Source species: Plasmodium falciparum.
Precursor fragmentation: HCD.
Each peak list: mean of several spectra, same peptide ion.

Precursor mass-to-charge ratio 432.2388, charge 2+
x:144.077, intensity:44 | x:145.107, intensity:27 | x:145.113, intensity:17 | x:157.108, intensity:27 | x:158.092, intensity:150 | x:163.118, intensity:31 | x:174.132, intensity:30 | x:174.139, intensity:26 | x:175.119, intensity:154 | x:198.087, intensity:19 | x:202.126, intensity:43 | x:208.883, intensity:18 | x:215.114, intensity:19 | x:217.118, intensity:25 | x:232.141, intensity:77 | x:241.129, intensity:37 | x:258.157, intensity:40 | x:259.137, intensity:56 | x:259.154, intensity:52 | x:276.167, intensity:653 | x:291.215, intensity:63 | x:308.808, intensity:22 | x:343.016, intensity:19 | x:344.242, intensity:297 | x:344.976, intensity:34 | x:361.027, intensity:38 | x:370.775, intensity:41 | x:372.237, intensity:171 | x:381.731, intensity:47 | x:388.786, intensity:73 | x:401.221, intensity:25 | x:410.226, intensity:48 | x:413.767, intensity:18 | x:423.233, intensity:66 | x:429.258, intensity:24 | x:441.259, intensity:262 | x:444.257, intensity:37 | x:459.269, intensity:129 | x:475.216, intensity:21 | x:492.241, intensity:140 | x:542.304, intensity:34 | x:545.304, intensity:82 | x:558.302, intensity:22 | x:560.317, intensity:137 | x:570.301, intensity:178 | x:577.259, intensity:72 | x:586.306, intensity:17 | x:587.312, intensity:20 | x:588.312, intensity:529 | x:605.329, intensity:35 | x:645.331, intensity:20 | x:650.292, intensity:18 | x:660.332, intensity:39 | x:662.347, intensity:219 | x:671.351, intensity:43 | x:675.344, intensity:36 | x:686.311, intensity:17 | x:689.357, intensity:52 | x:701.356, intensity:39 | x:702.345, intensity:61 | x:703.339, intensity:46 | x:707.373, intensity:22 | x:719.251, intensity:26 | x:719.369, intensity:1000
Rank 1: [+144.1021]-GGISETR, confident
Modifications: an iTRAQ 4-plex tag on the N-terminus; Matched intensity: 59%
Fragment matches:
| m/z | ion |
|---|---|
| 175.119 | y1 |
| 276.167 | y2 |
| 492.241 | y4 |
| 605.329 | y5 |
| 662.347 | y6 |
| 259.154 | b2 |
| 372.237 | b3 |
| 459.269 | b4 |
| 588.312 | b5 |
| 689.357 | b6 |
| 157.108 | y1-H2O |
| 158.092 | y1-NH3 |
| 258.157 | y2-H2O |
| 259.137 | y2-NH3 |
| 475.216 | y4-NH3 |
| 587.312 | y5-H2O |
| 441.259 | b4-H2O |
| 570.301 | b5-H2O |
| 671.351 | b6-H2O |
| 344.242 | a3 |
| 560.317 | a5 |
| 423.233 | precursor-H2O 2+ |
| 145.107 | intact tag |